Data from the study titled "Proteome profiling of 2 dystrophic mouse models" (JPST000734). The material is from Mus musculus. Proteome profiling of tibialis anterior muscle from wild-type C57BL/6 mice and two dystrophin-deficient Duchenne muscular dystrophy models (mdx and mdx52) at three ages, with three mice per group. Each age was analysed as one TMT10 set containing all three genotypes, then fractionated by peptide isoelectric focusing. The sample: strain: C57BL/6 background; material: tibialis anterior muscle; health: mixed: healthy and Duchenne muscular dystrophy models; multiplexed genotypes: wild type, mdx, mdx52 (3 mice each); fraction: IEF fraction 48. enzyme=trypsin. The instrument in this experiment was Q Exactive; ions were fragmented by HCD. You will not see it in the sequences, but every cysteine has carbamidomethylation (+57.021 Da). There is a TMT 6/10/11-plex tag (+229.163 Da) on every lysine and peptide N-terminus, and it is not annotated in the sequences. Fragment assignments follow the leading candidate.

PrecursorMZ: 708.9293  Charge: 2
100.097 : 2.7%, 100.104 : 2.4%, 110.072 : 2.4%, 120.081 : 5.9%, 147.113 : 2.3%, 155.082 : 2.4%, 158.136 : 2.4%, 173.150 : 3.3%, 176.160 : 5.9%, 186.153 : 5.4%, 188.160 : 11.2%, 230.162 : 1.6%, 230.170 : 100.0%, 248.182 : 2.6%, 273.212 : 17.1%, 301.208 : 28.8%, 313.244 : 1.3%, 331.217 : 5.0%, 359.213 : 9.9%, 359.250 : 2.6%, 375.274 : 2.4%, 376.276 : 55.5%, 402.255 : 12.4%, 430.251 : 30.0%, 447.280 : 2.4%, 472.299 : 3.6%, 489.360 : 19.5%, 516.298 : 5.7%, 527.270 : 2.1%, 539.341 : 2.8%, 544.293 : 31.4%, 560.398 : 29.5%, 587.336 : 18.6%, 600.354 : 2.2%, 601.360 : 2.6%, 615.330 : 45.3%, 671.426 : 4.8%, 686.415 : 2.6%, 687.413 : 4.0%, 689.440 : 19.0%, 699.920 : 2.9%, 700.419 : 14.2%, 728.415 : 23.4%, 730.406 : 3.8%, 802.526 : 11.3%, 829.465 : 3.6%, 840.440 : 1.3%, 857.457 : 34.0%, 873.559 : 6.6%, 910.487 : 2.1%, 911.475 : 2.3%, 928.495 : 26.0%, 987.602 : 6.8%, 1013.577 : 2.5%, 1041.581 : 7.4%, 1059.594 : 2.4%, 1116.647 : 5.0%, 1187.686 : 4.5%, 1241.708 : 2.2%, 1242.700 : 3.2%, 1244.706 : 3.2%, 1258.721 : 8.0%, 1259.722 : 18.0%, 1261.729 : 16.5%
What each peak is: 376.276 (y1 +K), 489.360 (y2 +L), 560.398 (y3 +A), 689.440 (y4 +E), 802.526 (y5 +I), 873.559 (y6 +A), 987.602 (y7 +N), 1116.647 (y8 +E), 301.208 (b1 +A), 430.251 (b2 +E), 544.293 (b3 +N), 615.330 (b4 +A), 728.415 (b5 +I), 857.457 (b6 +E), 928.495 (b7 +A), 1041.581 (b8 +L), 359.250 (y1-NH3), 671.426 (y4-H2O), 527.270 (b3-NH3), 910.487 (b7-H2O), 911.475 (b7-NH3), 273.212 (a1), 402.255 (a2), 516.298 (a3), 587.336 (a4), 829.465 (a6), 1013.577 (a8), 699.920 (prec-H2O²⁺), 700.419 (prec-NH3²⁺), 230.170 (tag ion)
ID: AENAIEALK
Posterior probability: 99%
Next best: none
Chemical formula: C57[13C]8H111N13[15N]2O19
Precursor mass error: +3.6 ppm
Observed mass: 1415.844 Da
Cleavage: one end was not made by the enzyme
Residues whose order the peaks leave open: none